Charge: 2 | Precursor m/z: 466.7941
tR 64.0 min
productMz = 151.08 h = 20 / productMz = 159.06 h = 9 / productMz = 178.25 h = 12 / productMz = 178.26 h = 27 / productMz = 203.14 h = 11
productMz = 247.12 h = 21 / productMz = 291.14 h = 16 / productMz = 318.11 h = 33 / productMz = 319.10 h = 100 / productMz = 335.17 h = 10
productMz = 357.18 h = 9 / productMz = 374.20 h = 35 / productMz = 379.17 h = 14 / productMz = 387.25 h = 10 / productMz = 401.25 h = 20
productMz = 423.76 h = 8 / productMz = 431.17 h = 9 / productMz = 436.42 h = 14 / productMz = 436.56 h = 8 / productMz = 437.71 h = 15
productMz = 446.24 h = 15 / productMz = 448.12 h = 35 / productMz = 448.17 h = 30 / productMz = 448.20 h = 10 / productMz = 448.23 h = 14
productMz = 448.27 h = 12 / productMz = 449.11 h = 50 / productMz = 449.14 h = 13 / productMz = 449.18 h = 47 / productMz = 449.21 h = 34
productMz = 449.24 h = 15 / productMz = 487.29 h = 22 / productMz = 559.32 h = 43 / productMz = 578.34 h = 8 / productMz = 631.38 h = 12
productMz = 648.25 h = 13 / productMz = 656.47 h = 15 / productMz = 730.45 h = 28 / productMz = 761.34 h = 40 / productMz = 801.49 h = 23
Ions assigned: y2 = 203.14, y6 = 656.47, b5 = 631.38, b6 = 730.45, b7 = 801.49, b7²⁺ = 401.25
Likeliest peptide: FEKLIVAL (0.80); else LLQYLVAI (0.10)
Different peptides fit this precursor.

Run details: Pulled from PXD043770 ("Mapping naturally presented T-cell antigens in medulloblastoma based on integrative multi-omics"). Source species: Homo sapiens. Sample conditions: material: brain tumor tissue; clinical group: medulloblastoma; extract: HLA class I immunoprecipitation (W6/32). Enzyme field: none; sample not digested. The fragmentation method was CID, and the measurements were made on Orbitrap Fusion Lumos.